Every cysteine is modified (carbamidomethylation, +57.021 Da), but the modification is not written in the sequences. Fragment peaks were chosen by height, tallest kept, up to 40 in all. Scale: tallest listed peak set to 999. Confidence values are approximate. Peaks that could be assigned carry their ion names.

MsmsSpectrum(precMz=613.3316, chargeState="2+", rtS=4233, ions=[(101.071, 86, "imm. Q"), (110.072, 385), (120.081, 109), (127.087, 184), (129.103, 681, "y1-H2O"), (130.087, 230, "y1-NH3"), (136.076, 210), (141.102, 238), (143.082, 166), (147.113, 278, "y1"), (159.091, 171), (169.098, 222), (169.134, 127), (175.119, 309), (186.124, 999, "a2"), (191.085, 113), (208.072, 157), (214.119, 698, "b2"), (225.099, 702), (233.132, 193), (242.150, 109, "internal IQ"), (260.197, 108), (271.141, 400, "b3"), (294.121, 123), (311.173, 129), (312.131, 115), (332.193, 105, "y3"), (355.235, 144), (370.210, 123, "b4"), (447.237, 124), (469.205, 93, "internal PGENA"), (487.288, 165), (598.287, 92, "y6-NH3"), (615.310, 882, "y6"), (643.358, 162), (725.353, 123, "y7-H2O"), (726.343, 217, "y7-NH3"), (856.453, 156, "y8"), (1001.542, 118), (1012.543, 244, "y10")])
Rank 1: NVGVIQPGENAK, 99%
PTMs: none
Chemical formula: C52H88N16O18
Error: +2.0 ppm
Bonds covered: 6 of 11
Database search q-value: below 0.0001
Source protein: Thiamine pyrophosphate enzyme, N-terminal TPP binding domain protein (L490_1195, A0ABR4R858)
Taxon: Bordetella bronchiseptica
Observed mass: 1224.649 Da
Stretches of unproven order: N1-V2, I5-Q6, P7-E9, N10-A11

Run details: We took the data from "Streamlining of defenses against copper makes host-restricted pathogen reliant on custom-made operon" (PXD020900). The sample comes from Bordetella bronchiseptica. Conditions of this sample: material: cells; medium: Stainer-Scholte medium. The proteins had been digested by trypsin. The instrument in this experiment was Q Exactive.